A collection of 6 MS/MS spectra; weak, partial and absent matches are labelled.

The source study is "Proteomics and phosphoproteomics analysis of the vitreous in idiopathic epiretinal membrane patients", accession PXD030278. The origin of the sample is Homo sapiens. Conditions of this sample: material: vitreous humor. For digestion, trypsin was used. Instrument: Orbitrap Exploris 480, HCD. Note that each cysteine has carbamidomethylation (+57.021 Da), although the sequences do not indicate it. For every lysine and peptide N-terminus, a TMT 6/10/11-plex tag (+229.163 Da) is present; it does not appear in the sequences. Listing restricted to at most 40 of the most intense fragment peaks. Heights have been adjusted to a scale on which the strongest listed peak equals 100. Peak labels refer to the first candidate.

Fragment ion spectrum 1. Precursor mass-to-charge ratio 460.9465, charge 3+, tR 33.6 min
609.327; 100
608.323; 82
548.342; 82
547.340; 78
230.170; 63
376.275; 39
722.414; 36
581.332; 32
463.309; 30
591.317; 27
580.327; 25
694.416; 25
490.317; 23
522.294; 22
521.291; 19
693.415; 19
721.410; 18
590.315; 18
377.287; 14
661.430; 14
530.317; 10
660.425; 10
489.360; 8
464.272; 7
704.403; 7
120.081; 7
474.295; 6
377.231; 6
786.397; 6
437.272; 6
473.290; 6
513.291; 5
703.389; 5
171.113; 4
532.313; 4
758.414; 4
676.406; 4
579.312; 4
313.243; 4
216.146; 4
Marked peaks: y1 at 376.275 | y2 at 490.317 | y3 at 547.340 | y4 at 660.425 | b2 at 464.272 | b3 at 521.291 | b4 at 608.323 | b5 at 721.410 | y2-NH3 at 473.290 | y3-NH3 at 530.317 | b4-H2O at 590.315 | a4 at 580.327 | a5 at 693.415 | imm F at 120.081 | tag ion at 230.170
Leading candidate: FSGSILGNK
Match probability: 50%
Other possibilities: FSGSLIGNK [50%]
Leucine and isoleucine cannot be told apart here.

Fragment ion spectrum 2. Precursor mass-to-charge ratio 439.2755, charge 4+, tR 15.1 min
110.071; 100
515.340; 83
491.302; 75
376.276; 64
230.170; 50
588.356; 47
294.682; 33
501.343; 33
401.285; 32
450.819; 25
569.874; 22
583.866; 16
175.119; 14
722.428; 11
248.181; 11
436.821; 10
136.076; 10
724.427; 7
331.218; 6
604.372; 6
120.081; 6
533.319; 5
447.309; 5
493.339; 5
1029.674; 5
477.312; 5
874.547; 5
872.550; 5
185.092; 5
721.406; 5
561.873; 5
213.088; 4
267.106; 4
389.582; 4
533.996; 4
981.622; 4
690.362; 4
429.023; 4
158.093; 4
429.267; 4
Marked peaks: y1 at 376.276 | y2 at 491.302 | y3 at 588.356 | y3²⁺ at 294.682 | b1 at 331.218 | b3²⁺ at 401.285 | b4²⁺ at 450.819 | b5 at 1029.674 | b5²⁺ at 515.340 | b6²⁺ at 583.866 | b6³⁺ at 389.582 | internal PD-CO at 185.092 | internal PD at 213.088 | imm H at 110.071 | tag ion at 230.170
Leading candidate: TLKVEHPDK
Match probability: 99%
Mods: only the fixed ones

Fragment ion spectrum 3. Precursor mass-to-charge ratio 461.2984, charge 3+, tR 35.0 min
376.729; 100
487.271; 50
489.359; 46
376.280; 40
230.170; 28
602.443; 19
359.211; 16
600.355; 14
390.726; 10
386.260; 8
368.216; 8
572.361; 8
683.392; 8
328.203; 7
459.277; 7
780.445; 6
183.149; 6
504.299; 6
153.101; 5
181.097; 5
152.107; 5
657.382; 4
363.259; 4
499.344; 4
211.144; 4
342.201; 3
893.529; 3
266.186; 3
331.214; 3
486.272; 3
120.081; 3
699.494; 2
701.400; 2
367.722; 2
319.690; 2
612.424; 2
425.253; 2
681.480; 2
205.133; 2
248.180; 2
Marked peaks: y2 at 489.359 | y3 at 602.443 | y4 at 699.494 | b1 at 359.211 | b4 at 683.392 | b5 at 780.445 | b6 at 893.529 | a1 at 331.214 | tag ion at 230.170
Leading candidate: EPLNPLLK
Match probability: 99%
Mods: only the fixed ones

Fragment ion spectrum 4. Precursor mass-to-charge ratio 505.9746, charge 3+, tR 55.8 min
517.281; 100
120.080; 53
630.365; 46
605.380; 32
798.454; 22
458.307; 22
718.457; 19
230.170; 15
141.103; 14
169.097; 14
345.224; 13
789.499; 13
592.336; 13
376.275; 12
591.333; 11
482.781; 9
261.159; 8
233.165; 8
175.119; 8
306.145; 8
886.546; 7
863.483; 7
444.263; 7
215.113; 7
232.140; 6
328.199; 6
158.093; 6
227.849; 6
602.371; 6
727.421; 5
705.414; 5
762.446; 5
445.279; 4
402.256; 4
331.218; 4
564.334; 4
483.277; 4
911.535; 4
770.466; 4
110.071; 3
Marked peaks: y1 at 175.119 | y2 at 232.140 | y3 at 345.224 | y4 at 458.307 | y5 at 605.380 | y6 at 718.457 | y7 at 789.499 | y8 at 886.546 | b1 at 331.218 | b2 at 402.256 | b3 at 517.281 | b4 at 630.365 | b5 at 727.421 | b6 at 798.454 | b7 at 911.535 | y1-NH3 at 158.093 | y2-NH3 at 215.113 | y3-NH3 at 328.199 | a4 at 602.371 | internal PA-CO at 141.103 | internal PA at 169.097 | internal LF-CO at 233.165 | internal LF at 261.159 | internal ALFL at 445.279 | imm F at 120.080 | tag ion at 230.170
Leading candidate: TADIPALFLLGR
Match probability: 99%
Mods: only the fixed ones

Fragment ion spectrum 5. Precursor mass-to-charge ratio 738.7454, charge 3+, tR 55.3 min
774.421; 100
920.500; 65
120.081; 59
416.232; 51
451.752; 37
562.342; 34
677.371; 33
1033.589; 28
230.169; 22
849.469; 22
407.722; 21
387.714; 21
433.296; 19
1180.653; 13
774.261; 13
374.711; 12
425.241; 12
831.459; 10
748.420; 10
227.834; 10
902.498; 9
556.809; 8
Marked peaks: y2 at 433.296 | y3 at 562.342 | y5 at 774.421 | y5²⁺ at 387.714 | b5 at 748.420 | b6 at 849.469 | b7 at 920.500 | b8 at 1033.589 | b9 at 1180.653 | b6-H2O at 831.459 | b7-H2O at 902.498 | imm F at 120.081 | tag ion at 230.169
Leading candidate: YLGNATAIFFLPDEGK
Match probability: 99%
Mods: only the fixed ones

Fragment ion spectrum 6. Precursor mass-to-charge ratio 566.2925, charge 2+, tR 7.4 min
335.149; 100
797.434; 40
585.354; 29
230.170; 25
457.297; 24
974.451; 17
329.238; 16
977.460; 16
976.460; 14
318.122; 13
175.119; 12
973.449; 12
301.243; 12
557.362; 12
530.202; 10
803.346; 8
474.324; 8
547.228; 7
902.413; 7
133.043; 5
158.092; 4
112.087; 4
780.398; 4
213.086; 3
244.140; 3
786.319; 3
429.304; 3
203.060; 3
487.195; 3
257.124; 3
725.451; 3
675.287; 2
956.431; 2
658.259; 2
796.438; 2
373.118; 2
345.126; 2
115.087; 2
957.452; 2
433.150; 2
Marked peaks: y1 at 175.119 | y2 at 335.149 | y4 at 547.228 | y5 at 675.287 | y6 at 803.346 | b1 at 329.238 | b2 at 457.297 | b3 at 585.354 | b5 at 797.434 | y1-NH3 at 158.092 | y2-NH3 at 318.122 | y3-NH3 at 433.150 | y4-NH3 at 530.202 | y5-NH3 at 658.259 | y6-NH3 at 786.319 | a1 at 301.243 | a2 at 429.304 | a3 at 557.362 | internal PD at 213.086 | internal QQ at 257.124 | internal PDC at 373.118 | imm R-NH3 at 112.087 | imm C(cam) at 133.043 | tag ion at 230.170
Leading candidate: VQQPDCR
Match probability: 99%
Mods: only the fixed ones